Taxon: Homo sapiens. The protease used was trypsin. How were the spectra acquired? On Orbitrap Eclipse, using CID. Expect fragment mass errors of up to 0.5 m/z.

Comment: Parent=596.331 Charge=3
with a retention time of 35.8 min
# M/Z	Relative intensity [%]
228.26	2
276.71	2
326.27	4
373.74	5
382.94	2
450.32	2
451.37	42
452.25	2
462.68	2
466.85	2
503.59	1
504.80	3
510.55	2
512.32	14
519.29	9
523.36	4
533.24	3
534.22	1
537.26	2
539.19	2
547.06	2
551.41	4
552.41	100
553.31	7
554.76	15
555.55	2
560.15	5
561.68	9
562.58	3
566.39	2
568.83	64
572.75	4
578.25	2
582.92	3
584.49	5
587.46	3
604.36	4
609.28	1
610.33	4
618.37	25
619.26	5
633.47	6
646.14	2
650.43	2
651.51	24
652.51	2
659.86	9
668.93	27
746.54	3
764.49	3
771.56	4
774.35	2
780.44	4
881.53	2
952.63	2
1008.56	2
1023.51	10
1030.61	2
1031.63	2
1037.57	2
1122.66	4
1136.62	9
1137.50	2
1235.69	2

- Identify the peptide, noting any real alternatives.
  VQELGHGC[Carbamidomethyl]AALVTK[TMTpro]
Probability: 0.99
Could also be: none found

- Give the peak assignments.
  y2++ 276.71, y3++ 326.27, y4++ 382.94, y1 451.37, b10++ 512.32, y2 552.41, y2 M+1 553.31, b11++ 568.83, b12++ 618.37, y3-H2O 633.47, y10-H2O++ 650.43, y3 651.51, y3 M+1 652.51, b13-H2O++ or y10++ 659.86, b13++ 668.93, y4-H2O 746.54, y4 764.49, y12-H2O++ 771.56, y12++ 780.44, b8 881.53, b10 1023.51, b11 1136.62, b11 M+1 1137.50, b12 1235.69